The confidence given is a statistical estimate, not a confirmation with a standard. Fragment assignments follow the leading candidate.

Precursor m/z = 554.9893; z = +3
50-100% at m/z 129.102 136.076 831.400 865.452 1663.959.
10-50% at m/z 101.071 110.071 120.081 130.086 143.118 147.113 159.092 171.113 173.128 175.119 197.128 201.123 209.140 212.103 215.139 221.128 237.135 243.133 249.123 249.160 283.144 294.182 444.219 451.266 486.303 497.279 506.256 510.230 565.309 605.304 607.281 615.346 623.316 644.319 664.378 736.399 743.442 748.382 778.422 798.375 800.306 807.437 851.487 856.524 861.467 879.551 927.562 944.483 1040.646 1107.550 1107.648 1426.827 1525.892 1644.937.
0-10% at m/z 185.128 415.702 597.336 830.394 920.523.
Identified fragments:
147.113 y1
486.303 y4
615.346 y5
743.442 y6
856.524 y7
927.562 y8
1040.646 y9
1426.827 y13
1525.892 y14
237.135 b2
212.103 b4++
510.230 b5
623.316 b6
736.399 b7
807.437 b8
920.523 b9
129.102 y1-H2O
130.086 y1-NH3
597.336 y5-H2O
605.304 b6-H2O
209.140 a2
110.071 H immonium
Peptide call: HVDASILALKEPNKK
Certainty: very strong, 99%
Modified residues: none | Chemical formula: C74H127N21O22 | Explained intensity: 37% | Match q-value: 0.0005 | Precursor neutral mass: 1661.946 Da | Residues whose order the peaks leave open: D3-A4, P12-K14

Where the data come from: The sample analysed here came from Nicotiana benthamiana. The sample: material: leaf nuclear fractions and isolated Cajal bodies; extract: fluorescence-activated sorted nuclei and particles, crosslink reversed; method: label-free, Orbitrap Exploris 480, top20 HCD; pooled peak list. Protein digestion was performed with trypsin. Where isotope peaks gave a fragment's charge, it was converted to its singly charged m/z.